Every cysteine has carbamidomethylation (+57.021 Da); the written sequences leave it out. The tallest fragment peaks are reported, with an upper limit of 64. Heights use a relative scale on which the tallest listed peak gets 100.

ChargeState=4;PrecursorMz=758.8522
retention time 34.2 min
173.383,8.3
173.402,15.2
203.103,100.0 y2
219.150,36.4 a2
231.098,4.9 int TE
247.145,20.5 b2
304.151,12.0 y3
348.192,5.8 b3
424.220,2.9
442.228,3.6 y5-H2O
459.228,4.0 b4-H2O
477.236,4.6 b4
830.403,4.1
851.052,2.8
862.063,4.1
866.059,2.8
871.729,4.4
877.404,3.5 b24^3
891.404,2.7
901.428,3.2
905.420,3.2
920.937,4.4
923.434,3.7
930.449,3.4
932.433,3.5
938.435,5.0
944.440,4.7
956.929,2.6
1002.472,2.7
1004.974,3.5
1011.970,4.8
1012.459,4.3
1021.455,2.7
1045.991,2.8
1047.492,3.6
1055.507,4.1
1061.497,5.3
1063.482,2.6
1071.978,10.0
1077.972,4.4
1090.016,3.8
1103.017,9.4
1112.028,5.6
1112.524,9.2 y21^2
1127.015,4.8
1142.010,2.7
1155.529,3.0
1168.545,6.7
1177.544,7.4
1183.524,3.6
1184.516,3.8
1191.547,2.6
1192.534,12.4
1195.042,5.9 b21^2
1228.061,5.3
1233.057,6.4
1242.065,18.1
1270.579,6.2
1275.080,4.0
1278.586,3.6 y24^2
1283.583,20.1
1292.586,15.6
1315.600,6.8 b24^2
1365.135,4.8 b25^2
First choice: FVTEMNSYAQSLGLHHTHYGDPSGVTPS
Posterior probability: 90%
PTMs: none
Calculated mass: 3031.3770 Da
Precursor error: +0.9 ppm
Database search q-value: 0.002
Taxon: Ferrimicrobium acidiphilum
Measured neutral mass: 3031.380 Da
Order not fixed by the main ion series: F1-V2, M5-S7, Y8-D21, P22-G24, P27-S28

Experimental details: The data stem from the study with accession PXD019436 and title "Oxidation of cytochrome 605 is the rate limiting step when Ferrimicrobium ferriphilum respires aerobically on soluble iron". Sample: Ferrimicrobium acidiphilum DSM 19497. Experimental condition: run type: fraction series; strain: DSM 19497; material: cells; fraction: basic reverse phase fraction 03. Protein digestion was performed with trypsin. The measurements used Orbitrap Fusion as the mass spectrometer and HCD for fragmentation.